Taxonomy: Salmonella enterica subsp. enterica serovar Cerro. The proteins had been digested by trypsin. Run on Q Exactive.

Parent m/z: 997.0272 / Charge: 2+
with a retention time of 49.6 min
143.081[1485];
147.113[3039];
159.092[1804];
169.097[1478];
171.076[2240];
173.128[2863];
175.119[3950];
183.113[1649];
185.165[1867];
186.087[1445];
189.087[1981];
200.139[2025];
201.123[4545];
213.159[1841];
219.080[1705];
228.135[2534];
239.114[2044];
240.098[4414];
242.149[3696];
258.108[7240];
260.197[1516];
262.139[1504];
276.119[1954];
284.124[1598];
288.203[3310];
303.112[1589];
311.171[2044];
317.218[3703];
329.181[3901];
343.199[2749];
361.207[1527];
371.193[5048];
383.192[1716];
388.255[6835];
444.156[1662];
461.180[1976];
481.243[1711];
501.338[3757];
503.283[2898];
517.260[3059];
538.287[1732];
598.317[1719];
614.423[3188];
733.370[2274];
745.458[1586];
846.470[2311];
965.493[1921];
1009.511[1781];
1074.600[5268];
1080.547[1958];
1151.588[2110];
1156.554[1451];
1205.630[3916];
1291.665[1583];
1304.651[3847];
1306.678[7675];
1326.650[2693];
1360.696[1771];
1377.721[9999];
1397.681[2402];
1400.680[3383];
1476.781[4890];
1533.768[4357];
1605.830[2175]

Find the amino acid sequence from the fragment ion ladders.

Neutral precursor mass: 1992.040 Da, from m/z 997.0272 at charge 2+.

Stepping through the y ions from the C-terminus, beginning from water plus a proton (19.018):
y1 147.113: +128.095 = K
y2 260.197: +113.084 = L/I
y3 317.218: +57.021 = G
y4 388.255: +71.037 = A
y5 501.338: +113.083 = L/I
y6 614.423: +113.085 = L/I
y7 745.458: +131.035 = M
y? 1074.600: +329.142 = a gap, left open
y? 1205.630: +131.030 = M
y? 1306.678: +101.048 = T
y? 1377.721: +71.043 = A
y? 1476.781: +99.060 = V
From the last y ion to the intact peptide (MH+): 516.27 = a gap, left open

The b series goes from the N-terminus, and its starting value is a proton (1.007):
b2 189.087: +188.080 = tentatively G + M, or S + T, order unknown
b3 276.119: +87.032 = S
b5 517.260: +241.141 = tentatively L/I + Q, order unknown

What the steps support is [188.080]S[241.141]VATM[329.142]MLLAGLK; they leave the rest open. Mass does not tell L from I, so L stands for either.

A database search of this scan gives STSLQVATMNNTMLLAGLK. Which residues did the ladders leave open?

- ST: calculated 188.080, observed 188.080
- LQ: calculated 241.143, observed 241.141
- NNT: calculated 329.134, observed 329.142
Whole peptide: calculated 1992.038 Da, measured 1992.040.

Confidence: firm
Matched peaks: 147.113 [y_1], 260.197 [y_2], 317.218 [y_3], 388.255 [y_4], 501.338 [y_5], 614.423 [y_6], 745.458 [y_7], 1074.600 [y_10], 1205.630 [y_11], 1306.678 [y_12], 1377.721 [y_13], 1476.781 [y_14], 189.087 [b_2], 276.119 [b_3], 517.260 [b_5], 1360.696 [y_13-NH3], 171.076 [b_2-H2O], 258.108 [b_3-H2O], 371.193 [b_4-H2O], 598.317 [b_6-H2O], 173.128 [SL-CO internal], 183.113 [SL-H2O internal], 200.139 [QV-CO internal], 201.123 [SL internal], 228.135 [QV internal], 242.149 [LQ internal], 311.171 [SLQ-H2O internal], 329.181 [SLQ internal], 461.180 [TMNN internal]